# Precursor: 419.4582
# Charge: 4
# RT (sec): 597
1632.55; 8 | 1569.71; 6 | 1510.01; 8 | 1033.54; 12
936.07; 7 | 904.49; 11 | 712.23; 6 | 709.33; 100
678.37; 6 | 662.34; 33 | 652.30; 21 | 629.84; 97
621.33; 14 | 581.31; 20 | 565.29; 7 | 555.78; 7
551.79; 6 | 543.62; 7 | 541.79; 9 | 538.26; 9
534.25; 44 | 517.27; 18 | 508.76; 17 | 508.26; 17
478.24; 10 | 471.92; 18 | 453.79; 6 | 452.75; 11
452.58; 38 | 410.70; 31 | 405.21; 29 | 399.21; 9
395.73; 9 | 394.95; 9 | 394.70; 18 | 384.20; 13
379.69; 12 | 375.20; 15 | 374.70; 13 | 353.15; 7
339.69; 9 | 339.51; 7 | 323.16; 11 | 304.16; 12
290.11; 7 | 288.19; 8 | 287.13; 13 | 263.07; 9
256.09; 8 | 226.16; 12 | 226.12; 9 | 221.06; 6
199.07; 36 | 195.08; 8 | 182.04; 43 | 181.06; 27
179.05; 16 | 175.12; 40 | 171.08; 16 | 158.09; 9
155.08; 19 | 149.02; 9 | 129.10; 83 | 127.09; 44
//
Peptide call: DM(ox)GPPKENKKETER
Conf.: secure
Also possible: none
Mods: oxidation on M2 | Molecular formula: C68H115N21O26S | Theoretical neutral mass: 1673.8043 Da | Precursor mass error: -0.4 ppm | Intensity explained: 44%
What each peak is: y1 +R (175.12); y2 +E (304.16); y3 +T (405.21); y4 +E (534.25); y5 +K (662.34); y6++ +K (395.73); y7 +N (904.49); y7++ (452.75); y8 +E (1033.54); y8++ (517.27); y9++ +K (581.31); y10++ +P (629.84); y11++ +P (678.37); y11+++ (452.58); y11++++ (339.69); b2 +DM(ox) (263.07); y1-NH3 (158.09); y2-NH3 (287.13); y5-NH3++ (323.16); y8-H2O++ (508.26); y8-NH3++ (508.76); y10-NH3++ (621.33); b2-CH4SO (199.07); b3-CH4SO (256.09); b4-CH4SO (353.15)

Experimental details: Sample source (organism): Homo sapiens. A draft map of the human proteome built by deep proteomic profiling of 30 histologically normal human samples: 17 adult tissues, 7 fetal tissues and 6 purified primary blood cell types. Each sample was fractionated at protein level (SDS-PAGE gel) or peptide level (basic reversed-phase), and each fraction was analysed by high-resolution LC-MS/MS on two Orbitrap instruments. The sample: clinical group: histologically normal; time: fetal; material: ovary; extract: basic reversed-phase peptide fractionation; method: basic reversed-phase fractionation, LTQ Orbitrap Elite; fraction: 03. Digestion: trypsin. Fragmentation was done with HCD.